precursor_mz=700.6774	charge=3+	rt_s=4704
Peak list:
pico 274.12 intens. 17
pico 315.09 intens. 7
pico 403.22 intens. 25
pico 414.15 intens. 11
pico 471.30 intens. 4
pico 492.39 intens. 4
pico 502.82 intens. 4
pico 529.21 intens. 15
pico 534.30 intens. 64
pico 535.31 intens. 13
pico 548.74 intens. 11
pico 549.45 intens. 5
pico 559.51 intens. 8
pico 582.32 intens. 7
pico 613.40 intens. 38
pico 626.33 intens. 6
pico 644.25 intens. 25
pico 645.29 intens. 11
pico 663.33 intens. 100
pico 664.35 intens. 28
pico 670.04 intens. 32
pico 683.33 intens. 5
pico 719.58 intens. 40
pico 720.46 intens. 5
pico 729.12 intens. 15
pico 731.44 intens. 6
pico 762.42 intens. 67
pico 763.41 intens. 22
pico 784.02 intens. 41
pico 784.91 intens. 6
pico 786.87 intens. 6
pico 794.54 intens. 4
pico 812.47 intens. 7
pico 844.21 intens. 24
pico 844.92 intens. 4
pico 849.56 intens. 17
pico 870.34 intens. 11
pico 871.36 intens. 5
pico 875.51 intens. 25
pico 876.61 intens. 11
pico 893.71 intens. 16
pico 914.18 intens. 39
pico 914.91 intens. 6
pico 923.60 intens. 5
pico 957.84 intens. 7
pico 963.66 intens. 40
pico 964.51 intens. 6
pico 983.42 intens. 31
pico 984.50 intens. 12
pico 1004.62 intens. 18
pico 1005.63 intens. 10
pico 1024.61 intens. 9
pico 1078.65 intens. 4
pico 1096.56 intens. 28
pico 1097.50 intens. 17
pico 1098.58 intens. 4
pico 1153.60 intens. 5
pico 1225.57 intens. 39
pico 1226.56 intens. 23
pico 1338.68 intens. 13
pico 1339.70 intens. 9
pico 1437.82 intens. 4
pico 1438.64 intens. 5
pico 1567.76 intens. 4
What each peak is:
* 663.33 = y5
* 762.42 = y6
* 534.30 = y4
* 784.02 = b14++
* 719.58 = b13++
* 963.66 = b17++
* 914.18 = b16++
* 1225.57 = b11
* 613.40 = b11++
* 670.04 = b12++
* 983.42 = b9
* 664.35 = y5 isotope
* 1096.56 = b10
* 644.25 = b6
* 403.22 = y3
* 875.51 = y7
* 844.21 = y14++
* 1226.56 = b11 isotope
* 763.41 = y6 isotope
* 1004.62 = y8
* 274.12 = y2
* 849.56 = b15++
* 1097.50 = b10 isotope
* 893.71 = y15++
* 529.21 = b5
* 729.12 = y12++
* 535.31 = y4 isotope
* 1338.68 = b12
* 984.50 = b9 isotope
* 876.61 = y7 isotope
* 548.74 = b10++
* 870.34 = b8
* 414.15 = b4
* 1005.63 = y8 isotope
* 1339.70 = b12 isotope
* 559.51 = y9++
* 957.84 = y16++
* 315.09 = b3
* 626.33 = b6-H2O
* 786.87 = y13++
* 871.36 = b8 isotope
* 502.82 = y8++
* 492.39 = b9++
* 1437.82 = b13
Best match: ADQVDDPELIELVEMEVR
Assignment confidence: firm
Calculated monoisotopic mass: 2099.0093 Da
Precursor mass error: +0.5 ppm
Matched intensity: 90%
Bonds covered: 15 of 17
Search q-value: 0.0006
Measured neutral mass: 2099.010 Da
Order not shown by the fragments: A1-D2, P7-E8

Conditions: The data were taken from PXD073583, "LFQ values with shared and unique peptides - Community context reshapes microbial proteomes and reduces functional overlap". Cell pellets sonicated, proteins separated by SDS-PAGE with in-gel digestion, or S-Trap plus basic pH reversed-phase fractionation for pairwise pellets; supernatants enriched with StrataClean beads then gel. C18 nanoLC, CID data-dependent MS/MS on LTQ Orbitrap, Velos Pro or Elite. Sample conditions: medium: YCFA medium. The protein sample was treated with trypsin for digestion. Dissociation method: CID. Fragments were measured at unit resolution, so match them within 0.5 m/z.